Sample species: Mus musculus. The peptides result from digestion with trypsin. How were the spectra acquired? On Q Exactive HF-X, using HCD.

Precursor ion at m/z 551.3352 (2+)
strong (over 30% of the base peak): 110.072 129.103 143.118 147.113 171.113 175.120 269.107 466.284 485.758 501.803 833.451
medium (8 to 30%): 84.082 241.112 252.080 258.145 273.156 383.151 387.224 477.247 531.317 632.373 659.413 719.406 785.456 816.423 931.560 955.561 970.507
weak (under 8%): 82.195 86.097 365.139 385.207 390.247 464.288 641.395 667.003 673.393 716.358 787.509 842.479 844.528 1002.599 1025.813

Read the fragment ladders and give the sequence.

At charge 2+, a precursor m/z of 551.3352 gives a neutral mass of 1100.656 Da.

y ions read from the C-terminal end; the starting point is water plus a proton (19.018):
y1 147.113: +128.095 = K
y(n) 531.317: +384.204 = a stretch of undetermined residues
y(n) 659.413: +128.096 = K
y(n) 787.509: +128.096 = K
y(n) 844.528: +57.019 = G
y(n) 931.560: +87.032 = S
y(n) 1002.599: +71.039 = A
MH+ minus the last y ion: 99.06 = V

Stepping through the b ions from the N-terminus, beginning from a proton (1.007):
b2 171.113: +170.106 = a gap that may be A + V, or G + L/I (this step gives no order)
b3 258.145: +87.032 = S
b(n) 842.479: +584.334 = a stretch of undetermined residues
b(n) 955.561: +113.082 = L/I
Between the last b ion and the whole peptide (MH+ - H2O): 128.09 = K

Across the two ladders, b 842.479 to the complement of y 531.317: 271.13 = a gap that may be D + R (this step gives no order)

Putting the steps together: VASGKK{271.13}LK. This is not a full sequence. Leu and Ile weigh the same, so both are written L.

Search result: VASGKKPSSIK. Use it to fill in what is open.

PSS weighs 271.117, for the gap of 271.13.
Calculated mass 1100.655 Da; observed 1100.656 Da.

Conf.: high
Marked peaks: y1 = 147.113; y5 = 531.317; y6 = 659.413; y7 = 787.509; y8 = 844.528; y9 = 931.560; y9²⁺ = 466.284; y10 = 1002.599; y10²⁺ = 501.803; b2 = 171.113; b3 = 258.145; b9 = 842.479; b10 = 955.561; y1-H2O = 129.103; y6-H2O = 641.395; a2 = 143.118; int(SGK) = 273.156; int(PSSI) = 385.207; Imm-K-NH3 = 84.082; Imm-L/I = 86.097